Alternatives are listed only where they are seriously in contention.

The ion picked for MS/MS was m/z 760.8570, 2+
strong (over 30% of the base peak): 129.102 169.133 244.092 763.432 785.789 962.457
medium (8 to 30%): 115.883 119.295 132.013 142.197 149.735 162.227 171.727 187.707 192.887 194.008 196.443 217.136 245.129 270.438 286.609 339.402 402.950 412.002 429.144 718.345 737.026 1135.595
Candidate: LMNEAPFYSAYSK
Est. probability: 0.90
Share of listed intensity explained: 26%
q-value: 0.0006
Protein: Signal transducing adaptor molecule (SH3 domain and ITAM motif) 2 (STAM2, A0A671X2I0)
Residues: 372-384
Stretches of unproven order: L1-M2, N3-A5, P6-F7, Y8-K13
Fragment matches: 129.102 y1-18; 217.136 a2; 245.129 b2; 718.345 y6; 962.457 y8

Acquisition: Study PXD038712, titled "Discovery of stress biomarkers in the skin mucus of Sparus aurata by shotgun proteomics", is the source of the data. Material from Sparus aurata was analysed. Experimental condition: material: skin mucus; treatment: hypoxia. Digested with trypsin. The spectra were recorded on Q Exactive.